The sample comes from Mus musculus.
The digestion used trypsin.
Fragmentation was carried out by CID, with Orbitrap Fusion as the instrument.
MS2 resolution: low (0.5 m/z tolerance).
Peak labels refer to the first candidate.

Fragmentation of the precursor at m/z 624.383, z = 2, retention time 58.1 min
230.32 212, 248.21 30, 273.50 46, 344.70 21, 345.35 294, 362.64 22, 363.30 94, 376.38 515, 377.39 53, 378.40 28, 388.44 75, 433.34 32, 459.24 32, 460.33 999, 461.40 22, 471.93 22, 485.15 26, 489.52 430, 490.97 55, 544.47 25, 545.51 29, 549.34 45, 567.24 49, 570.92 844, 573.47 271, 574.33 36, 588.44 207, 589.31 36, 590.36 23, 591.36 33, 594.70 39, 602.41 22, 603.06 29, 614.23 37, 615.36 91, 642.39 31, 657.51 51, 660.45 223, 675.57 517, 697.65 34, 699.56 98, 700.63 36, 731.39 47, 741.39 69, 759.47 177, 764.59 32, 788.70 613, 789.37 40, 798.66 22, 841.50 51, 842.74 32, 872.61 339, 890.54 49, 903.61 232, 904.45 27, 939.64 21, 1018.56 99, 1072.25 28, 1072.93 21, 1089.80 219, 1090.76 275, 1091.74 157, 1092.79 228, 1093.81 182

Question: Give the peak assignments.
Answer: 376.38 y1 +K[+229.1629], 489.52 y2 +I, 588.44 y3 +V, 675.57 y4 +S, 788.70 y5 +I, 903.61 y6 +D, 345.35 b1 +[+229.1629]-D, 460.33 b2 +D, 573.47 b3 +I, 660.45 b4 +S, 759.47 b5 +V, 872.61 b6 +I, 657.51 y4-H2O, 642.39 b4-H2O, 545.51 a3, 615.36 prec-H2O²⁺, 377.39 y1 M+1, 461.40 b2 M+1, 574.33 b3 M+1, 589.31 y3 M+1, 904.45 y6 M+1

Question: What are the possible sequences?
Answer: [+229.1629]-DDISVIK[+229.1629]
Estimated probability: 99%
Could also be: n/a

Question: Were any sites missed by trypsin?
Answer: Zero missed sites.

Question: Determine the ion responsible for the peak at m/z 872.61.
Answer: mz=872.61; ion=b6; description=the first 6 residues (DDISVI), charge 1+

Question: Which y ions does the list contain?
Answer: y1, y2, y3, y4, y5 and y6.